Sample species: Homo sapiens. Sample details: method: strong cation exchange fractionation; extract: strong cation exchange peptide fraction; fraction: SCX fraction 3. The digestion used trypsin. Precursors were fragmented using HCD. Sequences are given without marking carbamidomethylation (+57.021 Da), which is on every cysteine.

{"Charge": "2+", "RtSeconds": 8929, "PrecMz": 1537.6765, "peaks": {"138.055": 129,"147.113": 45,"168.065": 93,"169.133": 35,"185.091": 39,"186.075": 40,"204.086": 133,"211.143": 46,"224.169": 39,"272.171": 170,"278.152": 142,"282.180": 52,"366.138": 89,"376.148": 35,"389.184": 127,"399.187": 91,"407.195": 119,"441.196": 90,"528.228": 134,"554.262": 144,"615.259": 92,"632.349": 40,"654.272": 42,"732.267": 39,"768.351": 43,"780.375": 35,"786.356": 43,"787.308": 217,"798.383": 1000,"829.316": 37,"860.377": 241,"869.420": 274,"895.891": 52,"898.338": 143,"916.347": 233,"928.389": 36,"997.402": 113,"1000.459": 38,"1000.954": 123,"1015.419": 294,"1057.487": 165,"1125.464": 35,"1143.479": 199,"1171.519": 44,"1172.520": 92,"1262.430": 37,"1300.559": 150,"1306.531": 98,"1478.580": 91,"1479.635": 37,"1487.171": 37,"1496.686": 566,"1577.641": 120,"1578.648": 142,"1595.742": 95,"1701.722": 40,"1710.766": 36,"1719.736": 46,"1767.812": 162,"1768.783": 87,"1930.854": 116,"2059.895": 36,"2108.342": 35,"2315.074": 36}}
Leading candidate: SPVDESGDEVQYGDVPVENGMAPFFEMK selected as M+1 (90%)
Molecular formula: C134H197N31O48S2 | Theoretical neutral mass: 3072.3369 Da | Intensity explained: 74% | Source protein: Palladin (PALLD, Q8WX93) | Residues: 979-1006 | Protein's organism: Homo sapiens | Precursor neutral mass: 3073.338 Da (M+1 peak) | Stretches of unproven order: S1-P2, V3-D4, G7-D8, P16-V17, P23-F24
Fragment ions:
* 798.383 = y6
* 1496.686 = y13
* 1015.419 = b10
* 869.420 = y7
* 916.347 = b9
* 787.308 = b8
* 1143.479 = b11
* 1057.487 = y9
* 1767.812 = y16
* 1300.559 = y11
* 554.262 = y4
* 898.338 = b9-H2O
* 278.152 = y2
* 1578.648 = b15 13C
* 528.228 = b5
* 389.184 = y3-H2O
* 1577.641 = b15
* 407.195 = y3
* 1930.854 = y17
* 997.402 = b10-H2O
* 1306.531 = b12
* 1595.742 = y14
* 1172.520 = y10 13C
* 615.259 = b6
* 1478.580 = b14
* 399.187 = b4
* 441.196 = internal PVDE
* 147.113 = y1
* 1171.519 = y10
* 654.272 = b7-H2O
* 185.091 = b2
* 1000.459 = y8
* 1710.766 = y15
* 1125.464 = b11-H2O
* 780.375 = y6-H2O